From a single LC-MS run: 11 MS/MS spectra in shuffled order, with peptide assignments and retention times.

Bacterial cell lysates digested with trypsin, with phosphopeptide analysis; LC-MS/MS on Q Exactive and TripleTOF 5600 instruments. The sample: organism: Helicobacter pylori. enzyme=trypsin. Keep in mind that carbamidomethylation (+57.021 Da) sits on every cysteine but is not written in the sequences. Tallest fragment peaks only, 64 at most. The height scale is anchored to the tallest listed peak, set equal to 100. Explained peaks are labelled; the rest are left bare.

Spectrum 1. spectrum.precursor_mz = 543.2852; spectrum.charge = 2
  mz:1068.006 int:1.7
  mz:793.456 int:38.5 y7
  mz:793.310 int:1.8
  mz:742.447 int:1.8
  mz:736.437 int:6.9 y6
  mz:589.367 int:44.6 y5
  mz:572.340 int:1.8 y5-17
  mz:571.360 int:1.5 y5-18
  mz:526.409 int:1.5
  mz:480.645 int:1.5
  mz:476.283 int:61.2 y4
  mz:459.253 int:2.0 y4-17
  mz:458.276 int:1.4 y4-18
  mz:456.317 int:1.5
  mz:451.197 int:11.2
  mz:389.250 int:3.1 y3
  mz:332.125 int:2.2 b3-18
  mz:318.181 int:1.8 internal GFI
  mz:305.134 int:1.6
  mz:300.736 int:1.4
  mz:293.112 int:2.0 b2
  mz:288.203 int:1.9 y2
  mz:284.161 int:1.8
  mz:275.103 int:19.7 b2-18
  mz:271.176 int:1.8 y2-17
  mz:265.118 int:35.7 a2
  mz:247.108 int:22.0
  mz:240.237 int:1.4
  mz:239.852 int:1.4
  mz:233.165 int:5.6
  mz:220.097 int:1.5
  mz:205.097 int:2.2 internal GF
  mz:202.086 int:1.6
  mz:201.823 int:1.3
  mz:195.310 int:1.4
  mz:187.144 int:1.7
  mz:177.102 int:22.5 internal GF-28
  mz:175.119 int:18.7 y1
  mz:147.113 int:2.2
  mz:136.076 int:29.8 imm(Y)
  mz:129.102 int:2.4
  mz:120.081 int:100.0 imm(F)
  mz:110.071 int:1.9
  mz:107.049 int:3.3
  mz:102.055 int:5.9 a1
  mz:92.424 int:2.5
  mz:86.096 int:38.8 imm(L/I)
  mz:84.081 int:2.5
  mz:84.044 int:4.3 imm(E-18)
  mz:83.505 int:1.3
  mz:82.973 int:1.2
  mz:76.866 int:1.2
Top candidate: EYGFISTLR
Estimated confidence: 0.99
Eluted at 71.8 min

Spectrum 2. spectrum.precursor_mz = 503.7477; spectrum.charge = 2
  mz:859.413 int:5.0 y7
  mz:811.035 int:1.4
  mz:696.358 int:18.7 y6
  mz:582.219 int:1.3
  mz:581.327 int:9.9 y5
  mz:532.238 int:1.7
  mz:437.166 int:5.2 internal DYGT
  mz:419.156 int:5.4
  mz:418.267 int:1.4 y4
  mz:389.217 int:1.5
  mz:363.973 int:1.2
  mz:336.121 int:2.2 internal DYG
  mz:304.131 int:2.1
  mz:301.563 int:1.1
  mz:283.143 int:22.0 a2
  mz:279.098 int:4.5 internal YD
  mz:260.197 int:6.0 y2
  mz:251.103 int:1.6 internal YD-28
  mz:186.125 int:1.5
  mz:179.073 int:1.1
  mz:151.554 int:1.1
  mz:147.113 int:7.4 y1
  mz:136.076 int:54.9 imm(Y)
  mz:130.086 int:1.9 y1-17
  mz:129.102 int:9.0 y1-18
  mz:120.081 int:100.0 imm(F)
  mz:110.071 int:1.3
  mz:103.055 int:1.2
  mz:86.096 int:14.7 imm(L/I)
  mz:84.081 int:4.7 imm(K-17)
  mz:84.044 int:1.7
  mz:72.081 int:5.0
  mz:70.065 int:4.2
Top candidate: FYDYGTIK
Estimated confidence: 0.99
Eluted at 0.3 min

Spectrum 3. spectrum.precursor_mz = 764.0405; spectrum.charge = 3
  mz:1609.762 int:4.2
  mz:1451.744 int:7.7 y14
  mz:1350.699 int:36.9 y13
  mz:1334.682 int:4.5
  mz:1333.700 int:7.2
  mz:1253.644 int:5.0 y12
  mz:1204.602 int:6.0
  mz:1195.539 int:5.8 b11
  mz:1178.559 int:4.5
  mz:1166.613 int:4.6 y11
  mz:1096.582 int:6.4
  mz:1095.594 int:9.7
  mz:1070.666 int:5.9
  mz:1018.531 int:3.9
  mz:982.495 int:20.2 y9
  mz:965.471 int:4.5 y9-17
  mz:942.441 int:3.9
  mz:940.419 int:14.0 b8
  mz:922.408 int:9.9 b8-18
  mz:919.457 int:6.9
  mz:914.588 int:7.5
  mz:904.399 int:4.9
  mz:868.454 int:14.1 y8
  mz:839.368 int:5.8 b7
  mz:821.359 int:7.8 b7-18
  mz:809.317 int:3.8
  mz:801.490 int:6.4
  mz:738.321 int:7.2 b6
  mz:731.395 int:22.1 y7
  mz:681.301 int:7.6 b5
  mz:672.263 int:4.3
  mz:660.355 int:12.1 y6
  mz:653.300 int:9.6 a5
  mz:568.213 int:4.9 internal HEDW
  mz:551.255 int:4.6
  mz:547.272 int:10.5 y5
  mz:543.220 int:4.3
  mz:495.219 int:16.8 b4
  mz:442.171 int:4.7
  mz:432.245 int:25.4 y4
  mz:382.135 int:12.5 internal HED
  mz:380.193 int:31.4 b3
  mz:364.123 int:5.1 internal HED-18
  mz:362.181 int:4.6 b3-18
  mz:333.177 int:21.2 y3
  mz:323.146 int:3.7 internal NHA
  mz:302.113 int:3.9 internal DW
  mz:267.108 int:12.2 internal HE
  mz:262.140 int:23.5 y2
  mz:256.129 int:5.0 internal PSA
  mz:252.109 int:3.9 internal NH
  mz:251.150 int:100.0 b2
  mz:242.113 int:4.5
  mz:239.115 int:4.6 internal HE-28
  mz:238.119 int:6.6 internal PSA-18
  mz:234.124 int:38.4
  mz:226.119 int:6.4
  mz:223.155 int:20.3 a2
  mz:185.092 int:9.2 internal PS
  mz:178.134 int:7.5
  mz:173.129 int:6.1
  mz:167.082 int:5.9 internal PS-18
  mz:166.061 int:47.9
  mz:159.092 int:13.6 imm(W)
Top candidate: IHEDWGTTPSAINHALDVADK
Estimated confidence: 0.99
Eluted at 89.6 min

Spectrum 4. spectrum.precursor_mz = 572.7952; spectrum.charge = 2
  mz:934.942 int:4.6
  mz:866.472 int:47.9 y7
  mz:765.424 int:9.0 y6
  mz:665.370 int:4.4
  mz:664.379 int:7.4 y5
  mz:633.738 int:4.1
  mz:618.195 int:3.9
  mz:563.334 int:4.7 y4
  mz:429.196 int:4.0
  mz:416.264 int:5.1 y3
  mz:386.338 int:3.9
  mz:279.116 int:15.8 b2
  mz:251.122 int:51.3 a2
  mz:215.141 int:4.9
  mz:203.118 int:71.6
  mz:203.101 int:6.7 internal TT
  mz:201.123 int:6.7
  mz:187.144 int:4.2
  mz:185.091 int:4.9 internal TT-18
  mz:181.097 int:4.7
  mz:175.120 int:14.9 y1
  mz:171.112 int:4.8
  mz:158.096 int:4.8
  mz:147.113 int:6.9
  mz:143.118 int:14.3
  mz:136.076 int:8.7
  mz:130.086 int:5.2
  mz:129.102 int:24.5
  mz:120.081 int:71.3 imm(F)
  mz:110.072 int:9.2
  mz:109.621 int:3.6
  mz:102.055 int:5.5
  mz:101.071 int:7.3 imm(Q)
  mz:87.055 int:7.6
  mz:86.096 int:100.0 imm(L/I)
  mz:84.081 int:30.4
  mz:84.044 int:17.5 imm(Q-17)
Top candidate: FMTTTFLQR
Estimated confidence: 0.99
Eluted at 65.7 min

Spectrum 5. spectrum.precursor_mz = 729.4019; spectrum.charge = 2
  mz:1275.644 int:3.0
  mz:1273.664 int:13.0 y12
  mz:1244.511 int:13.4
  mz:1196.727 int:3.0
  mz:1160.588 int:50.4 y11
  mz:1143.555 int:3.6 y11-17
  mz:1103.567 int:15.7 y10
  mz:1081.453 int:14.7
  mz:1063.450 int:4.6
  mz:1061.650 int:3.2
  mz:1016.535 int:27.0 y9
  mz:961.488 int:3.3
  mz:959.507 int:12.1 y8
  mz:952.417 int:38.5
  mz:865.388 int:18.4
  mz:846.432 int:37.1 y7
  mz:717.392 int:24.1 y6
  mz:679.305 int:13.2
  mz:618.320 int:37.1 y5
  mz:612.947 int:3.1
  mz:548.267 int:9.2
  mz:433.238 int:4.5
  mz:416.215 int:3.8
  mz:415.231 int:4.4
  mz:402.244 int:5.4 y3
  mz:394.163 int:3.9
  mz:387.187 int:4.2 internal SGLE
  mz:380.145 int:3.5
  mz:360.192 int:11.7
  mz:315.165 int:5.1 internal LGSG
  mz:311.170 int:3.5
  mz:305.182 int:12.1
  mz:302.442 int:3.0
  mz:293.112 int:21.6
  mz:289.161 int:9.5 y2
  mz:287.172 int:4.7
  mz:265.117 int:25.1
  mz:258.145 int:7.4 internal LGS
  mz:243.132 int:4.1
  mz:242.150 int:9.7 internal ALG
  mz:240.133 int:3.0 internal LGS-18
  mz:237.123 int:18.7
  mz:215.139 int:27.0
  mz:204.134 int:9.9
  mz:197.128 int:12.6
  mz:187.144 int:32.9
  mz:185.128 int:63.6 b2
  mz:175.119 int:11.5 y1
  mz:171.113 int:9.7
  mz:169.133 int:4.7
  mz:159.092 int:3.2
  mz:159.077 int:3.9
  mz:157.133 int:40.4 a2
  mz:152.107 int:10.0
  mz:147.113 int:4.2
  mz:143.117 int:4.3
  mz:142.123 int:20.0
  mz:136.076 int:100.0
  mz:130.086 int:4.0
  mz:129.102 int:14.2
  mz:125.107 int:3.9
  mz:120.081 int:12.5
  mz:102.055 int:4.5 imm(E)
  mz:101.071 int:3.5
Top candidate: IALGSGLEVSEINR
Estimated confidence: 0.99
Eluted at 71.6 min

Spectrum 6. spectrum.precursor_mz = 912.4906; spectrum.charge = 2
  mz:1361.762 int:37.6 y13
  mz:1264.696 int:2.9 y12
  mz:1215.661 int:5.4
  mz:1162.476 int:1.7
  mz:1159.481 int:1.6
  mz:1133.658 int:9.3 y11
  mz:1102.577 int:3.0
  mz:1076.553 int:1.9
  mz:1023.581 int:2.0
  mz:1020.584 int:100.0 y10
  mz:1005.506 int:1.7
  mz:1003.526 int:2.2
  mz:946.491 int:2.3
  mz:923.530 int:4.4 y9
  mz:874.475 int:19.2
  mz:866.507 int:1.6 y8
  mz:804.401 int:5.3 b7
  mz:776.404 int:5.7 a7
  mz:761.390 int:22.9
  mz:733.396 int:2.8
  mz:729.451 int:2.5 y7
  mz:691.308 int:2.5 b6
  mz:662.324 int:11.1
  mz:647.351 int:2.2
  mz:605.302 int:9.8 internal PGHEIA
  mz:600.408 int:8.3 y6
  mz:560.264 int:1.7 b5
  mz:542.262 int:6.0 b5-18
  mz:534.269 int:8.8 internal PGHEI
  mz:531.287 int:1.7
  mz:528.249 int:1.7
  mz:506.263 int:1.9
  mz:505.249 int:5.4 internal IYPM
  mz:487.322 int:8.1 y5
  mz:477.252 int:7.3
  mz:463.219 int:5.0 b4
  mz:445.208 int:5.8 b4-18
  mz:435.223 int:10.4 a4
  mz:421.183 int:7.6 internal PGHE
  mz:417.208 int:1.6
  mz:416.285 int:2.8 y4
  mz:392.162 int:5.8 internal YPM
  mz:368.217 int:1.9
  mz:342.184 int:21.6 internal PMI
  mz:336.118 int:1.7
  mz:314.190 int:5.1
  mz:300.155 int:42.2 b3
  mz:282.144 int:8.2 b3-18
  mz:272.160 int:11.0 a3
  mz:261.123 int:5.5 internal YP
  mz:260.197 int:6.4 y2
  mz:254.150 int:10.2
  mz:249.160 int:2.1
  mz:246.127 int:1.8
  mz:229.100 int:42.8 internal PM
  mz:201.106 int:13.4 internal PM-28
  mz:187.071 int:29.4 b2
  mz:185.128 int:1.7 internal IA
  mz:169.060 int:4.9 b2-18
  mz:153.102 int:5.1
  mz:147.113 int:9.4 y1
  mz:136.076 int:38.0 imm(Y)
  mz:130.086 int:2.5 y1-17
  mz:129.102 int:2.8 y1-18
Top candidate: EGIYPMIPGHEIAGVIK
Estimated confidence: 0.99
Eluted at 114.9 min

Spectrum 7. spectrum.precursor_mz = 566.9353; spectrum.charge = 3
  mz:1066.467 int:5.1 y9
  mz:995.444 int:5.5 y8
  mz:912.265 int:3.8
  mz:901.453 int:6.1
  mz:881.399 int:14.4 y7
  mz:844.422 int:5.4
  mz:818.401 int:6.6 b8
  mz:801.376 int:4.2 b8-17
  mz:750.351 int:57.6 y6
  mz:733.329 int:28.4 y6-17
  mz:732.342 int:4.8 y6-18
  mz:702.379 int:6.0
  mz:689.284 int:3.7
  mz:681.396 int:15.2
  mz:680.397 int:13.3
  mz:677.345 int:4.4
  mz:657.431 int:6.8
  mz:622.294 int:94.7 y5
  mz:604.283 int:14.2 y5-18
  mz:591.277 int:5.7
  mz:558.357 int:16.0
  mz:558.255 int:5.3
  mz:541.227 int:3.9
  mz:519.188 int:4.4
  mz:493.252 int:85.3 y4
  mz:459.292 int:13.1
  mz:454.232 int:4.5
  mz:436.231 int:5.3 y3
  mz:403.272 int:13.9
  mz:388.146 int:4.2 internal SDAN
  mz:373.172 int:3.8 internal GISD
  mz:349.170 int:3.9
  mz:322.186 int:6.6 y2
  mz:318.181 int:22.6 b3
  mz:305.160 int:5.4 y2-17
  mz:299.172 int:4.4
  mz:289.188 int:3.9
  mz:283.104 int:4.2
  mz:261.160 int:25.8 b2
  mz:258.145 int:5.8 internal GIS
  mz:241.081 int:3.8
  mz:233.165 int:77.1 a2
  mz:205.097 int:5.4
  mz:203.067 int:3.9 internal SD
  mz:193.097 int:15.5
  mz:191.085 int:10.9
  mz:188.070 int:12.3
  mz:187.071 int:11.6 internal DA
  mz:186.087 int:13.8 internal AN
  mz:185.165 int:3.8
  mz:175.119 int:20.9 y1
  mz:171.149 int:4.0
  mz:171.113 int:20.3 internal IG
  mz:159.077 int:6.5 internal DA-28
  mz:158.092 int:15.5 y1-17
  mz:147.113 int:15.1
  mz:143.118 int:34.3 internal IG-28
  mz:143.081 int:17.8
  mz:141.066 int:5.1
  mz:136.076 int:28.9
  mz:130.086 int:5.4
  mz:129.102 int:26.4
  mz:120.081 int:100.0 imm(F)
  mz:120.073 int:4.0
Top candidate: FIGISDANMQEGNFR
Estimated confidence: 0.99
Eluted at 85.7 min

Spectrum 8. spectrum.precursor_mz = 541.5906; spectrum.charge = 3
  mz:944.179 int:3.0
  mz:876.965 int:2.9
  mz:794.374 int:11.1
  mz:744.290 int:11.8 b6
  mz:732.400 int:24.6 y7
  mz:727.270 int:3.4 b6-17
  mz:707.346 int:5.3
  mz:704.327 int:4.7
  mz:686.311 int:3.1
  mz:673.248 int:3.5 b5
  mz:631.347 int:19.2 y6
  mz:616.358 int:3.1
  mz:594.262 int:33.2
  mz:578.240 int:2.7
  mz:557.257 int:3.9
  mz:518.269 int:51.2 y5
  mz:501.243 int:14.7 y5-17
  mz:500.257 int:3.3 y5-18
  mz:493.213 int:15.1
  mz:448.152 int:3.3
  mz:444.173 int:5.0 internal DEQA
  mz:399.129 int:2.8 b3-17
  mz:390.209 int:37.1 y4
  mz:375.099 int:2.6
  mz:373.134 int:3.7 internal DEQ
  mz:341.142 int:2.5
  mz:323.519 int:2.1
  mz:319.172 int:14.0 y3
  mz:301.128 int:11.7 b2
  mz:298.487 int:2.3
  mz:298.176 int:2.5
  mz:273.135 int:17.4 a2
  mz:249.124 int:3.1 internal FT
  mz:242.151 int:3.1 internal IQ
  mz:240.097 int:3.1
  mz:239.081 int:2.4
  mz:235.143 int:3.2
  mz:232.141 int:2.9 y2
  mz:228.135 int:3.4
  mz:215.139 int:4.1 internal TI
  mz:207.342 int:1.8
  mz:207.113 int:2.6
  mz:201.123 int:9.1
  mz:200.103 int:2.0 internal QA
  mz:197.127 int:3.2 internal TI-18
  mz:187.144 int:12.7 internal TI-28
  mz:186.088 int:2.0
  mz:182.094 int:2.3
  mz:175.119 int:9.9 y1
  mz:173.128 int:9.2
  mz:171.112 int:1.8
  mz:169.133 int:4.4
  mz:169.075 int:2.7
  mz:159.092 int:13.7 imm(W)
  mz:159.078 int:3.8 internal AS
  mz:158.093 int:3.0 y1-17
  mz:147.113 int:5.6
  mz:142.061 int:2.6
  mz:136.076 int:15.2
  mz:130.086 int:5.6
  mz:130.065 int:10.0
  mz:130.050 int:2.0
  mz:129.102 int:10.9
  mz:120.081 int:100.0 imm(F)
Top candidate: NWDEQAFTIQASGR
Estimated confidence: 0.99
Eluted at 79.5 min

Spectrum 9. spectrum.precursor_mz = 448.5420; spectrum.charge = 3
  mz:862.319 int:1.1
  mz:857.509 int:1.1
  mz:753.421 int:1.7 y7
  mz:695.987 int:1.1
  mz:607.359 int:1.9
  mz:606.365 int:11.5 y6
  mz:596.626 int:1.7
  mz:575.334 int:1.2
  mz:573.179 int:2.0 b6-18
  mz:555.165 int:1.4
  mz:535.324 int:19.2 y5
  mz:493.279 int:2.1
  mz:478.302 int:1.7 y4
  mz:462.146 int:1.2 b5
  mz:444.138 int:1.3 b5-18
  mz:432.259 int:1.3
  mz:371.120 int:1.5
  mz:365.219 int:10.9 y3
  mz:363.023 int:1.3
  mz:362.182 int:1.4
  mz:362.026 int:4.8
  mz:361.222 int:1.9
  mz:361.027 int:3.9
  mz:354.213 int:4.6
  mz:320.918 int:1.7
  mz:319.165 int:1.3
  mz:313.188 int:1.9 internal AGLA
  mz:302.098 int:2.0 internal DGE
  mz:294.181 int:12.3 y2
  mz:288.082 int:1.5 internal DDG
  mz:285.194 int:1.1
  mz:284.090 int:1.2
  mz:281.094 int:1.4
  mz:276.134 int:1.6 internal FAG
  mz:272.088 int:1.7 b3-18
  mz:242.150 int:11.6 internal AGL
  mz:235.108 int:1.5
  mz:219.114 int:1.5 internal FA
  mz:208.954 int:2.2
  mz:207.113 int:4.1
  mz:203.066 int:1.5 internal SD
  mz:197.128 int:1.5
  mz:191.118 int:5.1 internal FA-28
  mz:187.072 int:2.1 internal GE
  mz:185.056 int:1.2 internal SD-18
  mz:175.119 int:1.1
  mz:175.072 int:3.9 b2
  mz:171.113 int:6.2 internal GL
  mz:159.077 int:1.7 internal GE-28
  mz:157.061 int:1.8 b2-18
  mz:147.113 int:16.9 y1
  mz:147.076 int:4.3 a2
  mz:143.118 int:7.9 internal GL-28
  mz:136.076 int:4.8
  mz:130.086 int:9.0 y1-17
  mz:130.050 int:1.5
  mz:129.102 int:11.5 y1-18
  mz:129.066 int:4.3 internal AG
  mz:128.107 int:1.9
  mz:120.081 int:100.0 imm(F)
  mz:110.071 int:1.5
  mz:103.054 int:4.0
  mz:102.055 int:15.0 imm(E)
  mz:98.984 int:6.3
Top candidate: SSDDGEFAGLAFK
Estimated confidence: 0.99
Eluted at 89.3 min

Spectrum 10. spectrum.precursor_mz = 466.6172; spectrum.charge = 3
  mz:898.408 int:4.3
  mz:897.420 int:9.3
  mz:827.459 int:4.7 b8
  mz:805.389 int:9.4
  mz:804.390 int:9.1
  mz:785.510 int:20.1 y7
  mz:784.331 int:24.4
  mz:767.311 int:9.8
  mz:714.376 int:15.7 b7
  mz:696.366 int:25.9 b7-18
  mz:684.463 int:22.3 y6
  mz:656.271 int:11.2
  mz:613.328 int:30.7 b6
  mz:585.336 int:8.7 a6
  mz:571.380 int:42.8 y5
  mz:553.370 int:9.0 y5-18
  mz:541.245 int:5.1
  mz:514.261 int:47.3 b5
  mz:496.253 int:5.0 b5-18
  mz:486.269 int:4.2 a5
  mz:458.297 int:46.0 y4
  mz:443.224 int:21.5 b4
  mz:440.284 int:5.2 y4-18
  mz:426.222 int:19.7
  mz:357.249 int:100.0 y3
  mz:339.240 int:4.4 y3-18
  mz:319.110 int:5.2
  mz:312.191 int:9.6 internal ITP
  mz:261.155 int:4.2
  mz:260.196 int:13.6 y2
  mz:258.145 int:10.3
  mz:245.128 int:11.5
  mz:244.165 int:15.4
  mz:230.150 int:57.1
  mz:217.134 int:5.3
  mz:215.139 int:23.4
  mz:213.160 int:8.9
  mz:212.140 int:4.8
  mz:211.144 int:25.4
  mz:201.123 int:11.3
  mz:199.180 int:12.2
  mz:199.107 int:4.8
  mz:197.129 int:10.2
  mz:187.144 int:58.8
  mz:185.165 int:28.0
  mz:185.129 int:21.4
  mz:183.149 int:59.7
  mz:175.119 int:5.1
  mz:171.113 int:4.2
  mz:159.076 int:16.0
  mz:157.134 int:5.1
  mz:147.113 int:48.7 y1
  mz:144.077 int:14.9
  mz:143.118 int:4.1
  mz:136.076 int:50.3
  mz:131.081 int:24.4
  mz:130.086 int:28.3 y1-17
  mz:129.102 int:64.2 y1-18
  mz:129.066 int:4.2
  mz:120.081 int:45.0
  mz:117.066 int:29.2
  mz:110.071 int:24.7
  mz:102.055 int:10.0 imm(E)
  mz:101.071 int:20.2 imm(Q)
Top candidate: KGQEAVTIITPLK
Estimated confidence: 0.99
Eluted at 4.3 min

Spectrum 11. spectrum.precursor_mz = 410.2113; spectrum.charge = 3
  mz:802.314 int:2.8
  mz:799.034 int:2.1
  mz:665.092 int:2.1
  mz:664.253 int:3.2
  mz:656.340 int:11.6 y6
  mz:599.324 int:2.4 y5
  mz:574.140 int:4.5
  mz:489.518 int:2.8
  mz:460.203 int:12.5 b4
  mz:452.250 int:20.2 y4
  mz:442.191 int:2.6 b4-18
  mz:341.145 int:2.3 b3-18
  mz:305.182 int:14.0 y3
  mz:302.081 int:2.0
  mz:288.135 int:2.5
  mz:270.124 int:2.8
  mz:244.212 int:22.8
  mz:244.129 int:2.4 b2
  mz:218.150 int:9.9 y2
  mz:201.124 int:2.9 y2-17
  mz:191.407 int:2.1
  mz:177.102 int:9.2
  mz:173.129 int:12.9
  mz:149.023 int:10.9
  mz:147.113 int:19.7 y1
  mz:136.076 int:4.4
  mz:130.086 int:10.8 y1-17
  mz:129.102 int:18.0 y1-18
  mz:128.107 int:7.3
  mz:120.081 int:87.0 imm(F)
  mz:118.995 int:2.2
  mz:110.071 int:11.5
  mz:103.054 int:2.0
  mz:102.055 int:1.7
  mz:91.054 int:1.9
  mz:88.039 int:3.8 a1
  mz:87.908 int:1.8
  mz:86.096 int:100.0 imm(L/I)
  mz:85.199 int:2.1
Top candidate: DKDTLGFFSAK
Estimated confidence: 0.99
Eluted at 48.7 min